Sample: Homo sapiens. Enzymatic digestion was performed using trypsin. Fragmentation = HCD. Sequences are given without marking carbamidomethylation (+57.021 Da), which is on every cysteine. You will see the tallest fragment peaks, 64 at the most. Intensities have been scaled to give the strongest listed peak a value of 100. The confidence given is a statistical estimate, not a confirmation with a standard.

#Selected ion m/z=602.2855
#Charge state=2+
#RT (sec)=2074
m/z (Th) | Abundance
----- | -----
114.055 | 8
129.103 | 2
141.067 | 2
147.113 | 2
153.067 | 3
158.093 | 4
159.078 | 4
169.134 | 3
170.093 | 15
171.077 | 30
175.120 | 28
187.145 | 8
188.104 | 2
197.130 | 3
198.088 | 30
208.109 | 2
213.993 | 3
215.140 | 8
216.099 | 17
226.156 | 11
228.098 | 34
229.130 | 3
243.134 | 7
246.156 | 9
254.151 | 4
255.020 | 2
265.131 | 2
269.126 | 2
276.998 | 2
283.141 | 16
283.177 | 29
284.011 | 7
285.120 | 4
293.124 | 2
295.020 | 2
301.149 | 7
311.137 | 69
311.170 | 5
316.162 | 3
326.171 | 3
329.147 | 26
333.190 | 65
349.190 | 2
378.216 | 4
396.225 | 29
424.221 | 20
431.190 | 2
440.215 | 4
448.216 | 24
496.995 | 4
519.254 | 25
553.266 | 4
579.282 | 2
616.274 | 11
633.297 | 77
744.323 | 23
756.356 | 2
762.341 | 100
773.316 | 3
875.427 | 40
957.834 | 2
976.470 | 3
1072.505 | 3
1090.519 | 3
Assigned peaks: b1+ (114.06), int. GT-H2O (141.07), b2-H2O+ (153.07), y1-NH3+ (158.09), int. GT (159.08), b2+ (171.08), y1+ (175.12), int. TL-CO (187.15), int. TL-H2O (197.13), int. GGT-H2O (198.09), int. TL (215.14), int. GGT (216.10), b3+ (228.10), y2-NH3+ (229.13), int. LE (243.13), y2+ (246.16), a4+ (301.15), b4-H2O+ (311.14), y3-NH3+ (316.16), b4+ (329.15), y3+ (333.19), b5-H2O+ (424.22), y4-NH3+ (431.19), y4+ (448.22), y5+ (519.25), b6-H2O+ (553.27), y6-NH3+ (616.27), y6+ (633.30), y7-H2O+ (744.32), b8+ (756.36), y7+ (762.34), y8+ (875.43), y9+ (976.47), y11-H2O+ (1072.51), y11+ (1090.52)
Best match: (ac)-AGGTLENADSAR
Confidence: 0.99
Close rivals: n/a
Modified residues: acetylation on the N-terminus
Theoretical neutral mass: 1202.5527 Da
Error: +3.1 ppm
Explained intensity: 81%
Backbone bonds with an ion: 11 of 11
Protein match: Potassium voltage-gated channel subfamily A member 5 (KCNA5, P22460)
Residues: 566-577